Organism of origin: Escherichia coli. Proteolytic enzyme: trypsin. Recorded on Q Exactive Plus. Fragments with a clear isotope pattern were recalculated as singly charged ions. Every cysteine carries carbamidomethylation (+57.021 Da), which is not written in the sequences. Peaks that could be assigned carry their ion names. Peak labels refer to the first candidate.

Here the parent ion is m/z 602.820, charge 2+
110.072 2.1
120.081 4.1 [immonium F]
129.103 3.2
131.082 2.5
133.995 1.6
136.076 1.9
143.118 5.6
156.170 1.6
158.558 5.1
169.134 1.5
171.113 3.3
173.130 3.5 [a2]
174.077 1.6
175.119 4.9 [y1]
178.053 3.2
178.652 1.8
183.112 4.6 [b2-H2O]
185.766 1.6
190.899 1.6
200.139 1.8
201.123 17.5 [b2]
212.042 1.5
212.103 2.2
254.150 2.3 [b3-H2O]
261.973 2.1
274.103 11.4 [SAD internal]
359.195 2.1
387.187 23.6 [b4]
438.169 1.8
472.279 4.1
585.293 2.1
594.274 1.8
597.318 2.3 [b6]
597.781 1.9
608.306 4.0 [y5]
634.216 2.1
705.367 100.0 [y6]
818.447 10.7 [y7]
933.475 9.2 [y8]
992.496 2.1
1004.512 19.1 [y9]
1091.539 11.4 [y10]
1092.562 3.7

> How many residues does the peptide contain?
The peptide has 11 residues.

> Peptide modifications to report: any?
No, none to report.

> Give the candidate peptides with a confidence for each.
ISADLPFAQSR (0.99)

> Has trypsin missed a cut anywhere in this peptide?
No missed sites.

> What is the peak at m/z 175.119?
The peak at m/z 175.119 belongs to y1, i.e. the last residue (R), charge 1+.

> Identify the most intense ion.
The peak at m/z 705.367 belongs to y6, i.e. the last 6 residues (PFAQSR), charge 1+.

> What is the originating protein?
Thiol peroxidase (tpx, P0A864), residues 83 to 93.